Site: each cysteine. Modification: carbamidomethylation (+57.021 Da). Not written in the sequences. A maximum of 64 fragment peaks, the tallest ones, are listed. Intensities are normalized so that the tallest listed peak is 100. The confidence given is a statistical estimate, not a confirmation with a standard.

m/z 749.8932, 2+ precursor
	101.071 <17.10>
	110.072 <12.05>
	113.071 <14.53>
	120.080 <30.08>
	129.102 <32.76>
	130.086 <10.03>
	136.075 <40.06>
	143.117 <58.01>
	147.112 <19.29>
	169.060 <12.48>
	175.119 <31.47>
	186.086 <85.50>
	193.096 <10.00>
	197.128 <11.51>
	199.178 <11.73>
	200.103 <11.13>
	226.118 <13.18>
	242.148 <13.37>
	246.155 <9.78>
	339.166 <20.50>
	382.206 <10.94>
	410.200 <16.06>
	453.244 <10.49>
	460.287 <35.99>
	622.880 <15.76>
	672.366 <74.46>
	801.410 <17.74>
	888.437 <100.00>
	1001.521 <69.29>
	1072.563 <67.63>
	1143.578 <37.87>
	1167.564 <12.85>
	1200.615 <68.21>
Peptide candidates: {"ANLGAALSEPDTALR": "high"}
Molecular formula: C63H107N19O23
Calculated monoisotopic mass: 1497.7787 Da
Precursor error: -4.6 ppm
Bonds covered: 9 of 14
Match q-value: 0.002
Measured neutral mass: 1497.772 Da
Specificity: one end was not made by the enzyme
Residues whose order the peaks leave open: A1-N2, G4-A5, P10-D11, T12-L14
Annotation:
	101.071 <17.10> ?
	110.072 <12.05> ?
	113.071 <14.53> ?
	120.080 <30.08> ?
	129.102 <32.76> ?
	130.086 <10.03> ?
	136.075 <40.06> ?
	143.117 <58.01> ?
	147.112 <19.29> ?
	169.060 <12.48> b2-17
	175.119 <31.47> y1
	186.086 <85.50> b2
	193.096 <10.00> ?
	197.128 <11.51> ?
	199.178 <11.73> ?
	200.103 <11.13> int(GAA)
	226.118 <13.18> ?
	242.148 <13.37> int(LGA)
	246.155 <9.78> ?
	339.166 <20.50> b4-17
	382.206 <10.94> ?
	410.200 <16.06> b5-17
	453.244 <10.49> ?
	460.287 <35.99> y4
	622.880 <15.76> ?
	672.366 <74.46> y6
	801.410 <17.74> y7
	888.437 <100.00> y8
	1001.521 <69.29> y9
	1072.563 <67.63> y10
	1143.578 <37.87> ?
	1167.564 <12.85> ?
	1200.615 <68.21> y12

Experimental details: Protease for the digest: trypsin. Fragmentation by HCD; spectra measured on Q Exactive.